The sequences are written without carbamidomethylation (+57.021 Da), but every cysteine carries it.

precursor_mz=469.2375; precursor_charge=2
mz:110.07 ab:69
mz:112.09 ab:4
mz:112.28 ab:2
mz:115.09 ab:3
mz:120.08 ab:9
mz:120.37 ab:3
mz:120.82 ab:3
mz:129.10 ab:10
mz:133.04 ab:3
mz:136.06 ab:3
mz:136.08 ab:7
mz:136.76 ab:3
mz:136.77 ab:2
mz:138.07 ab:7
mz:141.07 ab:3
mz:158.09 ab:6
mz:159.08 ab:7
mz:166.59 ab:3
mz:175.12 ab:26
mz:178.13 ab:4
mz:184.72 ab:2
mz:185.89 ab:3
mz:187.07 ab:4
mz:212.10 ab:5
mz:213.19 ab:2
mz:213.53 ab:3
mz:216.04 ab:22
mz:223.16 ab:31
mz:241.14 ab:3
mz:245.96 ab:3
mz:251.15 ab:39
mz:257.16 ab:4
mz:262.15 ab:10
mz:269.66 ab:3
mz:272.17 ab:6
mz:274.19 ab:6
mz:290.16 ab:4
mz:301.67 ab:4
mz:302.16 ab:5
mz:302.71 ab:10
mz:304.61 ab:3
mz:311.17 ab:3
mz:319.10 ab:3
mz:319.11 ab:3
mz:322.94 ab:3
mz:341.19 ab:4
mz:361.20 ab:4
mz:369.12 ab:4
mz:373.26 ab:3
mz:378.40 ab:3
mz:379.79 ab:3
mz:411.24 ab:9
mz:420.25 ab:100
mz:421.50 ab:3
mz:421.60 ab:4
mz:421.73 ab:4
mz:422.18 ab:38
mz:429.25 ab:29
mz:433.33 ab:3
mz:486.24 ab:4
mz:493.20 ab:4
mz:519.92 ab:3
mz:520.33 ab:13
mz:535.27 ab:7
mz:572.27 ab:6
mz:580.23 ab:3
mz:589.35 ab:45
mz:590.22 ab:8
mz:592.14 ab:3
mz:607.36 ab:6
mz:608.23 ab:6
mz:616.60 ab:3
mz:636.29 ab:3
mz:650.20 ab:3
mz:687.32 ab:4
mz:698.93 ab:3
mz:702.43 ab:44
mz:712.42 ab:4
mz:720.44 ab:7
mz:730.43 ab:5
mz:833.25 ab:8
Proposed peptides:
* HLS(+79.97)FVVR (prob. 0.99)
Share of listed intensity explained: 53%; Bonds covered: 5 of 6; Protein match: Ubiquitin carboxyl-terminal hydrolase 9X (USP9X, Q93008); Position in protein: 885-891; Neutral mass: 936.460 Da; Residues whose order the peaks leave open: H1-L2
Explained peaks: imm H (110.07); imm R-NH3 (112.09); imm F (120.08); y1-NH3 (158.09); y1 (175.12); a2 (223.16); b2 (251.15); y2-NH3 (257.16); y2 (274.19); y3 (373.26); p-H3PO4++ (420.25); y4 (520.33); y5-H3PO4 (589.35); y5 (687.32); y6-H3PO4 (702.43)

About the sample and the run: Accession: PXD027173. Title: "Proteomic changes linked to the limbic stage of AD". The specimen is from Homo sapiens. Postmortem brain regions affected in the limbic stage of Alzheimer's disease (Braak III-IV) were compared with control brains by global proteomics, acetylation stoichiometry and phosphoproteomics. The regions are total hippocampus, CA1, entorhinal cortex and perirhinal cortex. Only 7 runs are deposited here, all from Alzheimer's disease tissue, mostly phosphoproteome runs. Sample details: material: brain tissue, perirhinal cortex; clinical group: Alzheimer's disease (Braak stage III-IV); extract: Fe(III)-IMAC phosphopeptide enrichment. The protease here was trypsin. Setup: Q Exactive HF, HCD.